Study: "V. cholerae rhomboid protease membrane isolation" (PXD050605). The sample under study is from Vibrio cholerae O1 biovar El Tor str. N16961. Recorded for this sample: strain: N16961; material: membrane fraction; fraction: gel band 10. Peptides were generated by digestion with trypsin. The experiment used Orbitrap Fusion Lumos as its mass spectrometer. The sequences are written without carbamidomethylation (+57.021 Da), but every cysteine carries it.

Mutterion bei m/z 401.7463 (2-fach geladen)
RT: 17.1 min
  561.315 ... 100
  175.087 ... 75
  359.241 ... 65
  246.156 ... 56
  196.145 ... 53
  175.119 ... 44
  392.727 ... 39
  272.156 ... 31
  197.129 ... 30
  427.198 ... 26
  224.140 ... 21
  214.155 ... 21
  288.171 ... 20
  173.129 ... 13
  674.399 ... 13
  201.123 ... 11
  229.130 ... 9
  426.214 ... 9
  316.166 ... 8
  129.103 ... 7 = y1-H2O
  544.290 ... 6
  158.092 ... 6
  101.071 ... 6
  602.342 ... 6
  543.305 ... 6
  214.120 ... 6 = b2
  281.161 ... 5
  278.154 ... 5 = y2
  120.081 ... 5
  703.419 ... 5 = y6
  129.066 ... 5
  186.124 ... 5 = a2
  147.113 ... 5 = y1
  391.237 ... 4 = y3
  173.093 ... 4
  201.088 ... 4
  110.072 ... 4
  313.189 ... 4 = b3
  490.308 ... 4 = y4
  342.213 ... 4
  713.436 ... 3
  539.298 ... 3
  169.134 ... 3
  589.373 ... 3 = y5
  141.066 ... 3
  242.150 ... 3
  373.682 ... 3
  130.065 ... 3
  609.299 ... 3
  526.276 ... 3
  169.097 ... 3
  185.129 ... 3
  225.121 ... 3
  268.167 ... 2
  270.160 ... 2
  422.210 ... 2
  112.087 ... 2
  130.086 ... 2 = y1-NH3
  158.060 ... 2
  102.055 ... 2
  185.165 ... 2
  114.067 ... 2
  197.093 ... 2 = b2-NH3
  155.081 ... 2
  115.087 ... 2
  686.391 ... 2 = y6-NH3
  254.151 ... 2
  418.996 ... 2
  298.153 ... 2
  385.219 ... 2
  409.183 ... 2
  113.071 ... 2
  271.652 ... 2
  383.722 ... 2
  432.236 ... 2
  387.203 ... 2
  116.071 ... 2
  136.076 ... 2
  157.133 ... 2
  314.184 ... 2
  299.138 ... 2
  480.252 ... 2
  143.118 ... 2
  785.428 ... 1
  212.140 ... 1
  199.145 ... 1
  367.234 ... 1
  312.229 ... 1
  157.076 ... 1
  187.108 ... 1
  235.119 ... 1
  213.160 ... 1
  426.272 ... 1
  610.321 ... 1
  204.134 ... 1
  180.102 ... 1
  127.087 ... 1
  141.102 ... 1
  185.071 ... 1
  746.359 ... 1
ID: VNVVLMK (probable)
Modified residues: none
Elemental formula: C36H67N9O9S
Explained intensity: 6%
Cleavages seen: 6 of 6
Measured neutral mass: 801.478 Da